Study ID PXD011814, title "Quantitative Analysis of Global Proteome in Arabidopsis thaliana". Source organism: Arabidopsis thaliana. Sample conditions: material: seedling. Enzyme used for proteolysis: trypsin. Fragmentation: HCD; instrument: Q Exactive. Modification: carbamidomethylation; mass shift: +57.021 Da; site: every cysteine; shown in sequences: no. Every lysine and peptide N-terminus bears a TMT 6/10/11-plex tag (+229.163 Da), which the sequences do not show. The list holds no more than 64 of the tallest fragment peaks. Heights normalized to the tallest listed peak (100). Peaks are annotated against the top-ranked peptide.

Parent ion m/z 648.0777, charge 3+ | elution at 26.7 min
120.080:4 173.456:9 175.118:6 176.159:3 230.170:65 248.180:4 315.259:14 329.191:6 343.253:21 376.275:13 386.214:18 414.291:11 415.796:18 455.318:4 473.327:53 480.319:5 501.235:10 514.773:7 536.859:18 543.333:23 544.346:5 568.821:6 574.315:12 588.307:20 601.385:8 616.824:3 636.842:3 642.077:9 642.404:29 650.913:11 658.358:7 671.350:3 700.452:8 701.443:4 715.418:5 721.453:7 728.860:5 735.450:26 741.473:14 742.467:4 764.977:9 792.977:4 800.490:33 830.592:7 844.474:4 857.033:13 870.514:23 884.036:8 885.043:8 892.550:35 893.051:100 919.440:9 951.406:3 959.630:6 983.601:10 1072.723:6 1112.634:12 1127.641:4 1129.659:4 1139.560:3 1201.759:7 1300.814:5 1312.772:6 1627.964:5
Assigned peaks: cleaved tag at 230.170, y2 at 473.327, y10²⁺ at 800.490, b4 at 642.404, b9²⁺ at 735.450, b3 at 543.333, b6 at 870.514, b1 at 343.253, y3²⁺ at 415.796, y5²⁺ at 536.859, b5 at 741.473, a1 at 315.259, y1 at 376.275, b8 at 1112.634, b2 at 414.291, y7²⁺ at 650.913, b7 at 983.601, y9²⁺ at 764.977, parent-H2O³⁺ at 642.077, y8²⁺ at 700.452, y6²⁺ at 601.385, y6 at 1201.759, y3 at 830.592, y5 at 1072.723, y4 at 959.630, y7 at 1300.814, y4²⁺ at 480.319, y2-H2O at 455.318
ID: IAEVVELEKPK, almost certain, 99%
Modified residues: only the fixed ones
Error: -0.3 ppm
Cleavages seen: 10 of 10
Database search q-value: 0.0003
Measured neutral mass: 1941.211 Da